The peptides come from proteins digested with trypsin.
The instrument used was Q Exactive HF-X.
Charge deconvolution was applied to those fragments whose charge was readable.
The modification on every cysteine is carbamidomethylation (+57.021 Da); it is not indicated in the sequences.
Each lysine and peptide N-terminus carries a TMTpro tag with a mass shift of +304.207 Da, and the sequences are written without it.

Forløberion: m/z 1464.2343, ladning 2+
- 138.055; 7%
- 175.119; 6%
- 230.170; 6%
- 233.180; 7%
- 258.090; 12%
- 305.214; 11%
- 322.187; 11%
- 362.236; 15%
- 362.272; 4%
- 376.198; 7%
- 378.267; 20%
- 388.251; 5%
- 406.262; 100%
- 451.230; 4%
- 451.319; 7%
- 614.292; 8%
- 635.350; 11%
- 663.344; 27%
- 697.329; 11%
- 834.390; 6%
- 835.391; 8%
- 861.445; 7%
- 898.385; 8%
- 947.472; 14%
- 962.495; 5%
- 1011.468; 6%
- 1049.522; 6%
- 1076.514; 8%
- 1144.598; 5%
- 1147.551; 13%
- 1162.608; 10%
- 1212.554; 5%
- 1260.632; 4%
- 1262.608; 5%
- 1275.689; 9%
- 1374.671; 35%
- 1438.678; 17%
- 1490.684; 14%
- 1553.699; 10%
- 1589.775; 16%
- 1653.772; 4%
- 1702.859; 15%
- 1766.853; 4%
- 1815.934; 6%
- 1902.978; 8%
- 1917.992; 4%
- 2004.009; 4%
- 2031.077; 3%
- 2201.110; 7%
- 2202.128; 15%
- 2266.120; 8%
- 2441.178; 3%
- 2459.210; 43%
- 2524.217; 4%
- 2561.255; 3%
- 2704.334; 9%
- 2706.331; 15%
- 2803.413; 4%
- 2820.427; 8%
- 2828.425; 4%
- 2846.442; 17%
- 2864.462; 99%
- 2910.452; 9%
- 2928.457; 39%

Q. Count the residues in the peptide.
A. 22 residues long.

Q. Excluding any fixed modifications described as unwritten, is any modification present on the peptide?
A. Yes. Present: oxidation on M18.

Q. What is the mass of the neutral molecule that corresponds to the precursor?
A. 2926.454 Da, from (m/z − 1.00728) × 2.

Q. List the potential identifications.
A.
1. TPCPTTSLLVDNLAELHM[+15.9949]YEFR [99%]

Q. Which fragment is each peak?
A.
ion	m/z
y1	175.12
whole tag	305.21
y2	322.19
a1	378.27
b1	406.26
y3	451.23
y4	614.29
a3	635.35
b3	663.34
y5-CH4SO	697.33
y6-CH4SO	834.39
b5	861.45
y6	898.39
y7-CH4SO	947.47
b6	962.50
y7	1011.47
b7	1049.52
y8-CH4SO	1076.51
b8-H2O	1144.60
y9-CH4SO	1147.55
b8	1162.61
y10-CH4SO	1260.63
b9	1275.69
y11-CH4SO	1374.67
y11	1438.68
y12	1553.70
y19-CH4SO	2201.11
y19-CH4SO isotope	2202.13
b19-H2O	2459.21

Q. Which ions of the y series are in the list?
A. y1, y2, y3, y4, y6, y7, y11 and y12.

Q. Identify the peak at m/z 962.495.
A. m/z 962.495 is assigned as b6, that is, the first 6 residues (TPCPTT), charge 1+.